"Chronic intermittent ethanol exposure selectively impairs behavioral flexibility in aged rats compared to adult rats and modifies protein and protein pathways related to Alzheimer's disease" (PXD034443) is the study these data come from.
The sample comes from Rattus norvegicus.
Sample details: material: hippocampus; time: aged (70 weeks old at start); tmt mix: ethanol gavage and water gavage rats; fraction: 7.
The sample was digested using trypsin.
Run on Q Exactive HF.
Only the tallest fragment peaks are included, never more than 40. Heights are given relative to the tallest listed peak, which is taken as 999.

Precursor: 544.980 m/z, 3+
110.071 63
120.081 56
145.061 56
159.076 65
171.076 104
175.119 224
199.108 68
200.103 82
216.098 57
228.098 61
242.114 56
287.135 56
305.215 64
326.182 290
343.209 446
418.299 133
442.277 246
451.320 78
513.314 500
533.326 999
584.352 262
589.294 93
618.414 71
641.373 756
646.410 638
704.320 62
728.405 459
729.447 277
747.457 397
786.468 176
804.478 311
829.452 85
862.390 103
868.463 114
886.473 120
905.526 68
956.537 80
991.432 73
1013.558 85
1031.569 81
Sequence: [TMTpro]-LDLTGTSGAAVPAR
Probability correct: 99%
Mods: a TMTpro tag on the N-terminus | Formula: C64[13C]7H122N18[15N]2O23 | Cleavages seen: 12 of 13 | Measured neutral mass: 1631.918 Da
Annotated peaks:
110.071 63 ?
120.081 56 ?
145.061 56 internal-SG
159.076 65 internal-TG
171.076 104 ?
175.119 224 y1
199.108 68 ?
200.103 82 internal-GAA
216.098 57 internal-SGA
228.098 61 ?
242.114 56 ?
287.135 56 internal-SGAA
305.215 64 tag ion
326.182 290 y3-NH3
343.209 446 y3
418.299 133 b1
442.277 246 y4
451.320 78 ?
513.314 500 y5
533.326 999 b2
584.352 262 y6
589.294 93 ?
618.414 71 a3
641.373 756 y7
646.410 638 b3
704.320 62 ?
728.405 459 y8
729.447 277 b4-H2O
747.457 397 b4
786.468 176 b5-H2O
804.478 311 b5
829.452 85 y9
862.390 103 ?
868.463 114 y10-H2O
886.473 120 y10
905.526 68 b6
956.537 80 ?
991.432 73 ?
1013.558 85 ?
1031.569 81 b8-H2O